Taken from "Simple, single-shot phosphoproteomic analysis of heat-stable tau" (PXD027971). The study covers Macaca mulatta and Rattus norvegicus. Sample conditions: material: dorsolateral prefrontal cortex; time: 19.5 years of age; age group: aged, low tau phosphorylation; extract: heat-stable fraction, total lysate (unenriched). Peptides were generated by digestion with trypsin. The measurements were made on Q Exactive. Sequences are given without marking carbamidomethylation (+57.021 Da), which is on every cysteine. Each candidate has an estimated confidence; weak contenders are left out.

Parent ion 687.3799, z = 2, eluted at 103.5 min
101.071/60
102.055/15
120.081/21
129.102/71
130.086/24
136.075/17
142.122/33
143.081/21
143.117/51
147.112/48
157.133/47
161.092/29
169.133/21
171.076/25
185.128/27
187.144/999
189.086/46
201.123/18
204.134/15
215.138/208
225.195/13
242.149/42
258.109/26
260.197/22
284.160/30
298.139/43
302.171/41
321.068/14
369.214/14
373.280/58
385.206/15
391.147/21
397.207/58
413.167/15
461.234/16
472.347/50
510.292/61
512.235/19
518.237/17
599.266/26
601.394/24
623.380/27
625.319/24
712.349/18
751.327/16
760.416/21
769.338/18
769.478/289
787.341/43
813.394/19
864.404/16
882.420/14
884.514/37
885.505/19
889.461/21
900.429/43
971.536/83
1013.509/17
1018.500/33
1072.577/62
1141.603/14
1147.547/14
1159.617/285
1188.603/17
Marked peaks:
147.112 → y1 +K
260.197 → y2 +I
373.280 → y3 +L
472.347 → y4 +V
601.394 → y5 +E
769.478 → y7 +PA
884.514 → y8 +D
971.536 → y9 +S
1072.577 → y10 +T
1159.617 → y11 +S
215.138 → b2 +TI
302.171 → b3 +S
129.102 → y1-18
130.086 → y1-17
1141.603 → y11-18
284.160 → b3-18
385.206 → b4-18
187.144 → a2
161.092 → internal-ST-28
171.076 → internal-ST-18
189.086 → internal-ST
201.123 → internal-IS
298.139 → internal-PAE
391.147 → internal-STSD
397.207 → internal-PAEV
413.167 → internal-DPAE
510.292 → internal-PAEVL
102.055 → immonium E
ID: TISTSDPAEVLIK (prob. 99%)
PTMs: none
Chemical formula: C60H104N14O22
Calculated monoisotopic mass: 1372.7450 Da
Precursor mass error: +0.2 ppm
Share of listed intensity explained: 75%
Bond coverage: 10 of 12
Measured neutral mass: 1372.745 Da
Order not fixed by the main ion series: T1-I2, P7-A8
Probable co-eluting peptide: ALGLEESLVQEGK, charge 2, m/z 686.87; its peaks: b2 185.128, y2 204.134, b3 242.149, y4 461.234, y7 760.416, y8 889.461, y9 1018.500, y11 1188.603